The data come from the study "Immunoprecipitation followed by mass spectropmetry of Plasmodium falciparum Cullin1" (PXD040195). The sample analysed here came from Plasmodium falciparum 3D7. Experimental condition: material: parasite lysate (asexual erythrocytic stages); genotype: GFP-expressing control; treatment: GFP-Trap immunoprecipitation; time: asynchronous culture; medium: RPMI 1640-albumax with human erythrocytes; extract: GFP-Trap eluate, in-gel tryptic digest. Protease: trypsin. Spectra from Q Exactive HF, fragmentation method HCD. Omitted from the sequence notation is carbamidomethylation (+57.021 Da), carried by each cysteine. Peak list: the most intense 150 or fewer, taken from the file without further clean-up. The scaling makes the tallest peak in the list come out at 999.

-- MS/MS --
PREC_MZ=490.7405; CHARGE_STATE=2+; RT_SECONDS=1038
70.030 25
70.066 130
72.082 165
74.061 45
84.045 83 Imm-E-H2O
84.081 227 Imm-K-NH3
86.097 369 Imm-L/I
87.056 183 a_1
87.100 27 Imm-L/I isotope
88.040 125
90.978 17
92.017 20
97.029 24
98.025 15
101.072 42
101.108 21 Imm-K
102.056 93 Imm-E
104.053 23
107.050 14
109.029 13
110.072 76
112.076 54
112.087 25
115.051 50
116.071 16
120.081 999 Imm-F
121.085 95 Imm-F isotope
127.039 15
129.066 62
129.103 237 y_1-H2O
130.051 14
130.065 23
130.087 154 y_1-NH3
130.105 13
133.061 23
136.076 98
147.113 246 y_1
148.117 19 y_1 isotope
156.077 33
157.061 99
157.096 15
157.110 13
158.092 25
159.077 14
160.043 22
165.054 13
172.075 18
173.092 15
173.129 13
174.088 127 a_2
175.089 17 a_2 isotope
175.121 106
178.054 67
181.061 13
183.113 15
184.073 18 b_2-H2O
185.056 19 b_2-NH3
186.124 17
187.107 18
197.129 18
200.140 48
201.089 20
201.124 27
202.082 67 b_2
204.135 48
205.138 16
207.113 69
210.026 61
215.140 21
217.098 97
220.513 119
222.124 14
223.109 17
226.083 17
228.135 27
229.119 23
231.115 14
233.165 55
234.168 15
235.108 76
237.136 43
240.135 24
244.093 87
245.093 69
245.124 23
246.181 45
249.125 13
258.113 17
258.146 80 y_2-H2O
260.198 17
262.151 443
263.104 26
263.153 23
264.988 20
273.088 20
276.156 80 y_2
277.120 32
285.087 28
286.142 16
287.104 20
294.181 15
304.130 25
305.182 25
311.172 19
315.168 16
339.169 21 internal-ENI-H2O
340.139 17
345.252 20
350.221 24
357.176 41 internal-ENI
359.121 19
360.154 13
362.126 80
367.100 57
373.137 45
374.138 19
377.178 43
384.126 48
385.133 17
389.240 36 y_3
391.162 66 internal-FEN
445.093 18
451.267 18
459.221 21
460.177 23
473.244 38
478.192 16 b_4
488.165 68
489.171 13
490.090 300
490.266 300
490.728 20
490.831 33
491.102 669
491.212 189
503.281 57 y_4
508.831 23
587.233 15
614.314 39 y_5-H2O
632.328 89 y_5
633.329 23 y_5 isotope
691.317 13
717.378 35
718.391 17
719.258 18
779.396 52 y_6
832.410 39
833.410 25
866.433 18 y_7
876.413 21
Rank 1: NSFENIEK
Confidence: 0.99
Molecular formula: C42H65N11O16; Calculated monoisotopic mass: 979.4611 Da; Mass error: +5.5 ppm; Explained intensity: 38%; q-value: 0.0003; Taxon: Plasmodium falciparum; Neutral mass: 979.466 Da